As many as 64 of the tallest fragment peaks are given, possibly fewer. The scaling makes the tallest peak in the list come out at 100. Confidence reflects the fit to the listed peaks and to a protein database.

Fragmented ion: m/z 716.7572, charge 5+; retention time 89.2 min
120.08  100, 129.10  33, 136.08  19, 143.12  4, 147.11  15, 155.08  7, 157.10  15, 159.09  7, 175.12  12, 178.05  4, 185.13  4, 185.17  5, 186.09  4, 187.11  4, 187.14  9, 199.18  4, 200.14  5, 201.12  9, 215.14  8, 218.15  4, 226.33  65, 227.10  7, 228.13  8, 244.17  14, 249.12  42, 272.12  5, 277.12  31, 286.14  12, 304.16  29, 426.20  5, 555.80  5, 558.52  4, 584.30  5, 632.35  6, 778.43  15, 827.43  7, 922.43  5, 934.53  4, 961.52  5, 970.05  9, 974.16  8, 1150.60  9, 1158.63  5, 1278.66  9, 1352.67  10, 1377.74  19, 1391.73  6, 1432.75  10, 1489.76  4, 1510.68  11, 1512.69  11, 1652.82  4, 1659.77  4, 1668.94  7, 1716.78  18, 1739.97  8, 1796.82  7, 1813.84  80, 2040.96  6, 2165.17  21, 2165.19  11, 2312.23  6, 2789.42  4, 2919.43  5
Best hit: FEVGDIMLIRDHINLPGFC(cam)GQNPLRGPNDER
Reliability: 0.90
Alternative assignments: none found
Mods: carbamidomethylation on C19; Molecular formula: C155H243N47O47S2; Theoretical neutral mass: 3578.7511 Da; Bond coverage: 12 of 30; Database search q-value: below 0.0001; Taxon: Rattus norvegicus; Neutral mass: 3578.750 Da; Order not shown by the fragments: F1-E2, V3-I6, M7-I13, G20-Q21, N22-D29
Fragment matches: 120.08: Imm-F, 1813.84: y16, 249.12: a2, 129.10: VG-CO internal, 277.12: b2, 304.16: y2, 1716.78: y15, 157.10: VG internal, 175.12: y1, 286.14: EVG internal, 1512.69: y13, 1352.67: y12, 228.13: IN internal, 1796.82: y16-NH3, 827.43: b14(2+), 155.08: PG internal, 2040.96: y18, 272.12: VGD internal, 200.14: IN-CO internal, 2919.43: y25, 584.30: y10(2+), 1659.77: y14

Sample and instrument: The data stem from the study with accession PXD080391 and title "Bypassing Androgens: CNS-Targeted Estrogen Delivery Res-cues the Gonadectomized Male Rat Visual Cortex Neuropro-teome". organism=Rattus norvegicus. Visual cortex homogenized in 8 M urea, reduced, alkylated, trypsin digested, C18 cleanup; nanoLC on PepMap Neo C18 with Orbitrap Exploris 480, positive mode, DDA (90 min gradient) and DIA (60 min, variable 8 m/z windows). Conditions of this sample: strain: Brown Norway; material: visual cortex; treatment: orchiectomy. The proteins were cleaved with trypsin. The mass spectrometer used for acquisition was Orbitrap Exploris 480.